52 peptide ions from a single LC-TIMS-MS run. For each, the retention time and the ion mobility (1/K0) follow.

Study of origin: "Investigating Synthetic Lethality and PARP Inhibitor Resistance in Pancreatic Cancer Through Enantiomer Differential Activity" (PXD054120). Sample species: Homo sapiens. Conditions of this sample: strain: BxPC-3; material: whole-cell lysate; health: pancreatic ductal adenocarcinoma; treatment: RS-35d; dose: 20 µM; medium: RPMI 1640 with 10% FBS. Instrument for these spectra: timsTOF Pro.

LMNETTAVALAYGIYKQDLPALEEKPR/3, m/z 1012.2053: 49.7 min, 1/K0 1.192
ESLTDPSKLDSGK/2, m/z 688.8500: 24.3 min, 1/K0 0.991
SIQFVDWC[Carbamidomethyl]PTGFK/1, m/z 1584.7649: 45.5 min, 1/K0 1.141
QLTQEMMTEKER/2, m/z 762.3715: 19.6 min, 1/K0 1.027
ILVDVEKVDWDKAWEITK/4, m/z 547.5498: 44.5 min, 1/K0 0.877
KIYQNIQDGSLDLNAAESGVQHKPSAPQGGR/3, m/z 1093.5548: 28.1 min, 1/K0 1.082
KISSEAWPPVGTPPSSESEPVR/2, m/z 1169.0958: 31.1 min, 1/K0 1.250
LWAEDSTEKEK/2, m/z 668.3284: 17.1 min, 1/K0 0.965
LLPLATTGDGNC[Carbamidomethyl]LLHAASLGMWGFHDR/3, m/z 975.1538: 51.0 min, 1/K0 1.226
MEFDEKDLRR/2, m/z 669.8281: 21.4 min, 1/K0 0.960
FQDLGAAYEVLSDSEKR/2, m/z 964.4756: 38.8 min, 1/K0 1.268
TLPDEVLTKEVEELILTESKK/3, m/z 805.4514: 53.5 min, 1/K0 1.037
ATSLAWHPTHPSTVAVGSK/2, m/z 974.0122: 24.1 min, 1/K0 1.195
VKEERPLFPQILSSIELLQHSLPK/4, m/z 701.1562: 53.7 min, 1/K0 0.988
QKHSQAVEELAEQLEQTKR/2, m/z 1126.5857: 28.0 min, 1/K0 1.206
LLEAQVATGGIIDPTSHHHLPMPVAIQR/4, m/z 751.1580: 39.6 min, 1/K0 0.985
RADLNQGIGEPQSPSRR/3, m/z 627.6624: 17.0 min, 1/K0 0.852
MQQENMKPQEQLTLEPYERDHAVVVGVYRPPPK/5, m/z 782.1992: 32.5 min, 1/K0 1.025
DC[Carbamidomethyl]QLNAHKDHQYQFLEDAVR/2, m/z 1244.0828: 28.9 min, 1/K0 1.256
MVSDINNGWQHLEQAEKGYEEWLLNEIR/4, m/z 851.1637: 57.7 min, 1/K0 1.022
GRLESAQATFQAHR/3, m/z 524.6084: 17.8 min, 1/K0 0.834
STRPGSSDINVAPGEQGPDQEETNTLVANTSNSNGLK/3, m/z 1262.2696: 31.7 min, 1/K0 1.108
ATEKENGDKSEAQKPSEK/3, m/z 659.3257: 6.9 min, 1/K0 0.877
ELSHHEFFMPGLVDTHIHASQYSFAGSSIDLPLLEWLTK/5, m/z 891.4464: 58.8 min, 1/K0 1.031
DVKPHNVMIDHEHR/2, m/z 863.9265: 13.7 min, 1/K0 1.069
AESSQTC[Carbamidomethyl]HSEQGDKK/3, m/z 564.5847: 4.9 min, 1/K0 0.808
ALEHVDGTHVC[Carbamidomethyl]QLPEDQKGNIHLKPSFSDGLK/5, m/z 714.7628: 29.6 min, 1/K0 0.958
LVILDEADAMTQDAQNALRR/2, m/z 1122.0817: 48.0 min, 1/K0 1.368
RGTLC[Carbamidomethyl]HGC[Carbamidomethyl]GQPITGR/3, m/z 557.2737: 13.3 min, 1/K0 0.809
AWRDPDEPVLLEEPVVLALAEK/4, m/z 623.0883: 53.6 min, 1/K0 0.925
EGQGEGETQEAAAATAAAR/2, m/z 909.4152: 21.3 min, 1/K0 1.083
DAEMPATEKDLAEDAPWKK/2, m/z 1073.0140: 32.0 min, 1/K0 1.234
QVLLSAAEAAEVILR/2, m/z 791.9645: 58.7 min, 1/K0 1.065
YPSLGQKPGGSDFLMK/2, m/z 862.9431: 32.6 min, 1/K0 1.098
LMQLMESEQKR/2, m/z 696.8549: 23.0 min, 1/K0 1.018
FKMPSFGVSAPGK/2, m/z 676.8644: 34.1 min, 1/K0 0.969
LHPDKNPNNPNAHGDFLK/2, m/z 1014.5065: 16.8 min, 1/K0 1.157
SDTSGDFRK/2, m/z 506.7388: 32.9 min, 1/K0 0.821
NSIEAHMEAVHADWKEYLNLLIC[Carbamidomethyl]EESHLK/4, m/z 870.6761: 51.0 min, 1/K0 1.067
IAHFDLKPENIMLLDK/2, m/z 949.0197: 40.9 min, 1/K0 1.188
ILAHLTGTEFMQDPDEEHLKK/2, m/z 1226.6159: 30.5 min, 1/K0 1.305
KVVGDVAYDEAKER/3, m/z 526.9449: 17.2 min, 1/K0 0.834
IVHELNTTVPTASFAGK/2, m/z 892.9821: 30.1 min, 1/K0 1.125
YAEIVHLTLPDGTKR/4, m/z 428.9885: 32.2 min, 1/K0 0.811
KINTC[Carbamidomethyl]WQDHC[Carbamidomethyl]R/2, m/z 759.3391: 14.7 min, 1/K0 0.996
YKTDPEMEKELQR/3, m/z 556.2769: 19.6 min, 1/K0 0.862
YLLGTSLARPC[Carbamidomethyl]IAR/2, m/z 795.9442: 33.3 min, 1/K0 1.135
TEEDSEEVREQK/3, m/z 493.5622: 8.1 min, 1/K0 0.778
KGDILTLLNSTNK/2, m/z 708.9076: 35.3 min, 1/K0 0.984
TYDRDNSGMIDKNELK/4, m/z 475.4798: 19.7 min, 1/K0 0.814
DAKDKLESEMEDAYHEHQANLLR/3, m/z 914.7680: 34.9 min, 1/K0 1.014
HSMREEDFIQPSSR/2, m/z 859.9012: 20.6 min, 1/K0 1.070